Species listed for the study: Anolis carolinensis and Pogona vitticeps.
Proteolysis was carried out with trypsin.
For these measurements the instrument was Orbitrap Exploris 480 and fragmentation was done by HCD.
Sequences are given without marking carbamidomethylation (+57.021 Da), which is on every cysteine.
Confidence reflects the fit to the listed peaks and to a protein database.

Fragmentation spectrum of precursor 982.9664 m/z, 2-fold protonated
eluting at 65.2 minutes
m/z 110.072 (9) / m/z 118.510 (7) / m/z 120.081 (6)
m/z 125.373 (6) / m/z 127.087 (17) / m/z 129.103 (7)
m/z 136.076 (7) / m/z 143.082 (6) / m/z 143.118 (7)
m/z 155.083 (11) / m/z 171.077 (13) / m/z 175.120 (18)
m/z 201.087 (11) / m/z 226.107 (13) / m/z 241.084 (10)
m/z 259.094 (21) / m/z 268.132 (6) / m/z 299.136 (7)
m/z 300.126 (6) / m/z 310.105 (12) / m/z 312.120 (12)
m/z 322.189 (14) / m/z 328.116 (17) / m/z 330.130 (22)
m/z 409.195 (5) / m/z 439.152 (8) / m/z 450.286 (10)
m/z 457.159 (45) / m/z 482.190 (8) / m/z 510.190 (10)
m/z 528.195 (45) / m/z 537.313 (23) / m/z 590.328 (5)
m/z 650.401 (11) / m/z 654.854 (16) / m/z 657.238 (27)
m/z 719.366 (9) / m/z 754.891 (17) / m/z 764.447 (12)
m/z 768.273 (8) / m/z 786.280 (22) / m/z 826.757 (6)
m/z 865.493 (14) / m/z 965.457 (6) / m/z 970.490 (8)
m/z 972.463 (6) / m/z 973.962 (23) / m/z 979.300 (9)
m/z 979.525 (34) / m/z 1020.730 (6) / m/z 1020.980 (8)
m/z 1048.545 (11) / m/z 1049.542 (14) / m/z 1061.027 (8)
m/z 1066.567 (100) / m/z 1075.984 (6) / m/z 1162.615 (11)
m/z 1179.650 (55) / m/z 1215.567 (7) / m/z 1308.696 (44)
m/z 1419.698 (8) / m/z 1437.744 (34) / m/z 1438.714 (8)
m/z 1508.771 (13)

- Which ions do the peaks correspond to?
  * 175.120 = y1 +R
* 322.189 = y2 +F
* 450.286 = y3 +K
* 537.313 = y4 +S
* 650.401 = y5 +L
* 764.447 = y6 +N
* 865.493 = y7 +T
* 979.525 = y8 +N
* 1066.567 = y9 +S
* 1179.650 = y10 +L
* 590.328 = y10 2+
* 1308.696 = y11 +E
* 654.854 = y11 2+
* 1437.744 = y12 +E
* 719.366 = y12 2+
* 1508.771 = y13 +A
* 754.891 = y13 2+
* 328.116 = b3 +(-17.03)-QSE
* 457.159 = b4 +E
* 528.195 = b5 +A
* 657.238 = b6 +E
* 786.280 = b7 +E
* 1048.545 = y9-H2O
* 1049.542 = y9-NH3
* 1162.615 = y10-NH3
* 310.105 = b3-H2O
* 439.152 = b4-H2O
* 510.190 = b5-H2O
* 768.273 = b7-H2O
* 171.077 = a2
* 973.962 = p-H2O 2+
* 201.087 = internal-EA
* 241.084 = internal-EE-H2O
* 259.094 = internal-EE
* 312.120 = internal-EEA-H2O
* 330.130 = internal-EEA
* 120.081 = immonium F

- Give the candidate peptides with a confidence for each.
  (-17.03)-QSEEAEELSNTNLSKFR
Reliability: 99%

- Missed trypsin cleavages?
  1 in total, after K15.

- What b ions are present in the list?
  b3, b4, b5, b6 and b7.

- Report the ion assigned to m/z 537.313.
  m/z 537.313 = y4; the last 4 residues (SKFR), charge 1+.

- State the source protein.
  Myosin-4-like (LOC110075059, A0ABM5FM93, Pogona vitticeps), residues 1884 to 1900 (shared; other genes: 3).